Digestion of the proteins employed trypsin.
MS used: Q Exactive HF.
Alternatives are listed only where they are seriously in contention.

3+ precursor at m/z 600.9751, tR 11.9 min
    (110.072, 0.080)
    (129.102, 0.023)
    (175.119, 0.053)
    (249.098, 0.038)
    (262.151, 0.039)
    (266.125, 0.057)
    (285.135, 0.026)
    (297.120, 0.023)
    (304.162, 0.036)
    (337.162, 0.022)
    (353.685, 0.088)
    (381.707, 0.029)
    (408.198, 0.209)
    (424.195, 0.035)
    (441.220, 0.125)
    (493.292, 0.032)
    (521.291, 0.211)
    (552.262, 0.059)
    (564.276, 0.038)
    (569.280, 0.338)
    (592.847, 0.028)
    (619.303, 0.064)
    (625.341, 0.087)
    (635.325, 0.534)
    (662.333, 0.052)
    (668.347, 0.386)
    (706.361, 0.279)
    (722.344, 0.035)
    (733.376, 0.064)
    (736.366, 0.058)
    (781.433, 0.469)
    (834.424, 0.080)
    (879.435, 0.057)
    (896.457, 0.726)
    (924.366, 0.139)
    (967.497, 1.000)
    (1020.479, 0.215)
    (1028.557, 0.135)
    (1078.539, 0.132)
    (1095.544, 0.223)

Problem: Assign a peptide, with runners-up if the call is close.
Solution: HQAALNAQADLVQHER
Certainty: 99%

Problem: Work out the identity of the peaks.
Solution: 110.072 imm. H | 175.119 y1 | 249.098 b2-NH3 | 266.125 b2 | 304.162 y2 | 337.162 b3 | 353.685 b7^2 | 408.198 b4 | 424.195 y3-NH3 | 441.220 y3 | 569.280 y4 | 635.325 b6 | 668.347 y5 | 706.361 b7 | 781.433 y6 | 834.424 b8 | 879.435 y7-NH3 | 896.457 y7 | 967.497 y8 | 1020.479 b10 | 1095.544 y9